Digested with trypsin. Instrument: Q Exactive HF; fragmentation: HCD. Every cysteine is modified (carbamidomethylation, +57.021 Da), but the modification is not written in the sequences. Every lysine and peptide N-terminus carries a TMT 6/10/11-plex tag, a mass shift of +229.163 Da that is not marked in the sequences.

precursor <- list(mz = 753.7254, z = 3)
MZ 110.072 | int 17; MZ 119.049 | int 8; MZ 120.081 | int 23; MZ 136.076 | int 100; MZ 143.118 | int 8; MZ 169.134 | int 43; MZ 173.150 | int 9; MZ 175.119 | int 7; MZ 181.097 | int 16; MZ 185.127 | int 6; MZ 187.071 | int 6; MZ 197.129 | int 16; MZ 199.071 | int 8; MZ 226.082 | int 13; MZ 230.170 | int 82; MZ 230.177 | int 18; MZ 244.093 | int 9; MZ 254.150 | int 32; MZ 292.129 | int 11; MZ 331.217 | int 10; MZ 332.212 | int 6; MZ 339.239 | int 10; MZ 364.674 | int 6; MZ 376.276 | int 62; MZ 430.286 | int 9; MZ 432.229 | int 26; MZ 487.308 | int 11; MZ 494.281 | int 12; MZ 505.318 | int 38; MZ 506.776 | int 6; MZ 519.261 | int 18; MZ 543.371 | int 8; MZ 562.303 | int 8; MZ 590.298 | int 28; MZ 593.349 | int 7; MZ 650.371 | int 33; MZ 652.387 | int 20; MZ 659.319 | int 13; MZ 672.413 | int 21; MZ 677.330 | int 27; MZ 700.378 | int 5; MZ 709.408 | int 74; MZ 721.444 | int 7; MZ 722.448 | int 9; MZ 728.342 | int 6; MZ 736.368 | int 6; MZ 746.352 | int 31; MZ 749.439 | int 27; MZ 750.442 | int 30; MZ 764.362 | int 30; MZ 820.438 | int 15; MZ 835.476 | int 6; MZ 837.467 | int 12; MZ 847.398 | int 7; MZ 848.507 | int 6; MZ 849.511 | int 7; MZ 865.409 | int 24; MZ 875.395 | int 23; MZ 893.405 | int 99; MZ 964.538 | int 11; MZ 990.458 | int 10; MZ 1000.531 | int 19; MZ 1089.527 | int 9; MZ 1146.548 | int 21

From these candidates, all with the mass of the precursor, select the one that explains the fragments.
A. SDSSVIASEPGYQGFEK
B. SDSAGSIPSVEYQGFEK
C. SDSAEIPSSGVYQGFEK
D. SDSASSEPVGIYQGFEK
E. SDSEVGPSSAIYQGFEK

D (SDSASSEPVGIYQGFEK). How many b and y ions match? 8 for A, 9 for B, 9 for C, 15 for D and 9 for E.

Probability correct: 99%
Marked peaks:
120.081  immonium F
136.076  immonium Y
169.134  internal PV-CO
197.129  internal PV
230.170  tag ion
254.150  internal PVG
292.129  internal YQ
376.276  y1
432.229  b2
487.308  y2-H2O
505.318  y2
519.261  b3
562.303  a4
590.298  b4
652.387  y3
659.319  b5-H2O
677.330  b5
709.408  y4
736.368  a6
746.352  b6-H2O
764.362  b6
820.438  y5-NH3
837.467  y5
865.409  a7
875.395  b7-H2O
893.405  b7
990.458  b8
1000.531  y6
1089.527  b9
1146.548  b10